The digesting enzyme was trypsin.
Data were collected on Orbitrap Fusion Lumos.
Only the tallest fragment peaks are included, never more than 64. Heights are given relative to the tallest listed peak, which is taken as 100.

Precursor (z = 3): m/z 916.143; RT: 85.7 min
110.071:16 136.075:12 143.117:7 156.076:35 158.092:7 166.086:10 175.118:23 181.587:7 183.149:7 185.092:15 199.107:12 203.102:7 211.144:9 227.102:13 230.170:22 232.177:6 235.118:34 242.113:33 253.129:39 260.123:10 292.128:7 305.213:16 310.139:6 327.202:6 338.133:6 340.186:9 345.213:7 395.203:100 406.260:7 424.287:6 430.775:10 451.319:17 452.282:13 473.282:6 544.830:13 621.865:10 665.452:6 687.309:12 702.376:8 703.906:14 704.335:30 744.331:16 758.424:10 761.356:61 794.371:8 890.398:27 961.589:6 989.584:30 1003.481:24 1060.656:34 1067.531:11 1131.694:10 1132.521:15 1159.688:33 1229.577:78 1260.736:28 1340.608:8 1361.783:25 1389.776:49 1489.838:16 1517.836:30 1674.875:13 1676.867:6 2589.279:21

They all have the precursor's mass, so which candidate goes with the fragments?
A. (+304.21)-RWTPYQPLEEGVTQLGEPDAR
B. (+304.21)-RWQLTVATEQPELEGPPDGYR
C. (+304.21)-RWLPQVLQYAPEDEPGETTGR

B. The number of matched b and y ions is 1 for A, 15 for B and 1 for C.

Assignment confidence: 0.99
Interpreted peaks: [(136.075, "immonium Y"), (158.092, "y1-NH3"), (175.118, "y1"), (199.107, "int(PE-CO)"), (227.102, "int(PE)"), (305.213, "cleaved tag"), (310.139, "int(PPD)"), (340.186, "int(PEL)"), (395.203, "y3"), (544.830, "b6++"), (621.865, "b8-H2O++"), (687.309, "y6-NH3"), (704.335, "y6"), (744.331, "y7-NH3"), (758.424, "b3-NH3"), (761.356, "y7"), (794.371, "y14++"), (890.398, "y8"), (961.589, "a5"), (989.584, "b5"), (1003.481, "y9"), (1131.694, "a7"), (1132.521, "y10"), (1159.688, "b7"), (1229.577, "y11"), (1260.736, "b8"), (1340.608, "y12-NH3"), (1361.783, "a9"), (1389.776, "b9"), (1489.838, "a10"), (1517.836, "b10")]